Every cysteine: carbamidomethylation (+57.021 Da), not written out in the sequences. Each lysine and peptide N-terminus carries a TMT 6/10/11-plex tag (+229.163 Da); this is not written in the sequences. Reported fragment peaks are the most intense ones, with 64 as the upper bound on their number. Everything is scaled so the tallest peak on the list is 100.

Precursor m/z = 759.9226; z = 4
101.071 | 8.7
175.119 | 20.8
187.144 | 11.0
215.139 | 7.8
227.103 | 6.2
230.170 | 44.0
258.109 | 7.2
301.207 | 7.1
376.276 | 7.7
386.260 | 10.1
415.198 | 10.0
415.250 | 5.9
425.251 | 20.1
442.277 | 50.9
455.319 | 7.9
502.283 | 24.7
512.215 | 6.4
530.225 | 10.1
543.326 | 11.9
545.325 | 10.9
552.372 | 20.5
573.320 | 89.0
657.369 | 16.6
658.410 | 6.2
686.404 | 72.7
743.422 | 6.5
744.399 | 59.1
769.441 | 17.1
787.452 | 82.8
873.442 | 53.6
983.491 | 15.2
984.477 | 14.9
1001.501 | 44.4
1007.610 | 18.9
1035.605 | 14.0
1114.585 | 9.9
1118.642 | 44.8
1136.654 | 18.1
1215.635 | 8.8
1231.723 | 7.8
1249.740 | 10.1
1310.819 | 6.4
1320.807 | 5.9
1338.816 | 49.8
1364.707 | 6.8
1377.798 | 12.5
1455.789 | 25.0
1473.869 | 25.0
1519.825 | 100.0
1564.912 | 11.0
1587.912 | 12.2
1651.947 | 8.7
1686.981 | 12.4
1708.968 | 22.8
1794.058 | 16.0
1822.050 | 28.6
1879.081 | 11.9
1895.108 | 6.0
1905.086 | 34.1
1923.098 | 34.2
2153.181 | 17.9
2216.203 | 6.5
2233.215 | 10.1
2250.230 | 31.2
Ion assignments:
101.071: immonium Q
175.119: y1+
187.144: int. LT-CO
215.139: int. LT
227.103: int. PE
230.170: tag ion
258.109: int. QE
301.207: b1+
415.250: b2+
425.251: y4-NH3+
442.277: y4+
455.319: int. PK
502.283: b3+
543.326: y5+
545.325: a4+
552.372: int. PPK
573.320: b4+
657.369: y6+
658.410: a5+
686.404: b5+
744.399: y7+
769.441: b6-H2O+
787.452: b6+
873.442: y8+
983.491: y9-H2O+
984.477: y9-NH3+
1001.501: y9+
1114.585: y10+
1215.635: y11+
1310.819: a9+
1320.807: b9-H2O+
1338.816: b9+
1564.912: b11+
1651.947: b12+
1708.968: b13+
1794.058: a14+
1822.050: b14+
1895.108: a15+
1905.086: b15-H2O+
1923.098: b15+
2153.181: y18+
2233.215: y19-NH3+
2250.230: y19+
Likeliest peptide: ANSALTPPKPESGLTLQESNTPGLR - 0.99
Mods: only the fixed ones
Theoretical neutral mass: 3035.6657 Da
Mass error: -1.5 ppm
Intensity explained: 73%
From protein: Specifically androgen-regulated gene protein (SARG, Q9BW04)
Position in protein: 451-475
Order not fixed by the main ion series: P8-K9, P10-E11, P22-L24

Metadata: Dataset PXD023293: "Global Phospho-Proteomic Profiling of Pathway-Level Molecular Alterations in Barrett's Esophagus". Taxonomy: Homo sapiens. Sample conditions: material: esophageal biopsy; multiplexed: Barrett's esophagus, paired adjacent normal and non-Barrett's control biopsies. Proteins were cut into peptides with trypsin. MS used: Q Exactive HF-X. Multiply charged fragments may be listed at their singly charged m/z, since the data were charge-deconvoluted.